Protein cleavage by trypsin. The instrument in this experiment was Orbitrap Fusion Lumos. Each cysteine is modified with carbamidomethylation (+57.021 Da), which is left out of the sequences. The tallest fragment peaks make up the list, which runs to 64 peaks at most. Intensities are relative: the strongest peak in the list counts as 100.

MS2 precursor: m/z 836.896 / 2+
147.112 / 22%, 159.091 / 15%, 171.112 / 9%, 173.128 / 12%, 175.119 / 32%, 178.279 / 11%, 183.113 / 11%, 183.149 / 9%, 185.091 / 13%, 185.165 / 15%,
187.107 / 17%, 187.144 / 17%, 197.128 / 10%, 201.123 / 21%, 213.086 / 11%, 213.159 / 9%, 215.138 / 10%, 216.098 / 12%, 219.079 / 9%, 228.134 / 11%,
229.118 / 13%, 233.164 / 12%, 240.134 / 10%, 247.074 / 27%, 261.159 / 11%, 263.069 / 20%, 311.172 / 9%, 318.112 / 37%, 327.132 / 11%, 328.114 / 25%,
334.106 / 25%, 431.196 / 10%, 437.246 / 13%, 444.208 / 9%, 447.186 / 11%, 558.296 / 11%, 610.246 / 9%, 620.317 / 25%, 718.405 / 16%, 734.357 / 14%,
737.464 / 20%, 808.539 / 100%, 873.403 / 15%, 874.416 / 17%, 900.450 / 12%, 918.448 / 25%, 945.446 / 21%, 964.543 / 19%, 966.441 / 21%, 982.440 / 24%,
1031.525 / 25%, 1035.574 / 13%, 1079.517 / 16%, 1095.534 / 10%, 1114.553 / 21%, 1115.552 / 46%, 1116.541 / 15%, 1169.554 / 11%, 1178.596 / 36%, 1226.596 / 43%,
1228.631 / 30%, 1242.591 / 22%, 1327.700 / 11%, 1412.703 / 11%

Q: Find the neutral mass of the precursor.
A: 1671.777 Da, found by subtracting 1.00728 from the m/z and multiplying the difference by 2.

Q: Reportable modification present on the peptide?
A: Yes, it bears oxidation on M8.

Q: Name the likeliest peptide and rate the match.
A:
  DMAIFITM[Oxidation]NPGYAGR - 85%
  DM[Oxidation]AIFITMNPGYAGR - 15%
Same sequence; the site is what is uncertain.

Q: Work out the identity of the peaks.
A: y1 (175.119) | y6 (620.317) | y7 (734.357) | y9 (982.440) | y10 (1095.534) | y11 (1242.591) | b2 (247.074) | b3 (318.112) | b4 (431.196) | y9-CH4SO (918.448) | y10-CH4SO (1031.525) | y11-CH4SO (1178.596) | a2 (219.079)